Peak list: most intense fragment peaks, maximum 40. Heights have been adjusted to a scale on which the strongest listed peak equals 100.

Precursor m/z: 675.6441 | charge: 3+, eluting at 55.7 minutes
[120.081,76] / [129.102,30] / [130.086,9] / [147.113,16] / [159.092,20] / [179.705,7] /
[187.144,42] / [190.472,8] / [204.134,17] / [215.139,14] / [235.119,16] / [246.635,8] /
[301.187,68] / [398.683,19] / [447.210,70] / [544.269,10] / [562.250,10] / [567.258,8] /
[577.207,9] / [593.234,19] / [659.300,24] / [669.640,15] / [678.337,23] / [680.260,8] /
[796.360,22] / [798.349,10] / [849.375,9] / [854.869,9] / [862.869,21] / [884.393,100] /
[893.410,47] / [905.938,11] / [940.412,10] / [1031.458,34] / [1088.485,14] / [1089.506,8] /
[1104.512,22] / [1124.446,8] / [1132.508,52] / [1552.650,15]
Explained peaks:
y1 +K: 147.113
y2 +G: 204.134
y3 +P: 301.187
y5 +NE: 544.269
y6 +D: 659.300
y7 +H: 796.360
y7^2+: 398.683
y8 +P: 893.410
y8^2+: 447.210
b8: 884.393
b9 +F: 1031.458
b10 +T: 1132.508
b14^2+: 798.349
b15^2+ +E: 862.869
y1-H2O: 129.102
y1-NH3: 130.086
a10: 1104.512
prec-H2O^3+: 669.640
int(PH): 235.119
int(PHDNE): 593.234
immonium F: 120.081
Sequence: [-17.0265]-QMARELGDFTPHDNEPGK
Est. probability: 99%
PTMs: cyclisation to pyroglutamate on the N-terminus; Formula: C86H129N25O30S; Calculated mass: 2023.9058 Da; Precursor error: +2.3 ppm; Share of listed intensity explained: 74%; Bond coverage: 10 of 17

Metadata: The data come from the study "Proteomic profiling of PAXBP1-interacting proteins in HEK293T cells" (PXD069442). Origin (species): Homo sapiens. The sample: strain: HEK293T; material: cells; extract: in-gel tryptic digest of gel slices. Proteins were proteolysed with trypsin. Measured on Orbitrap Fusion (HCD).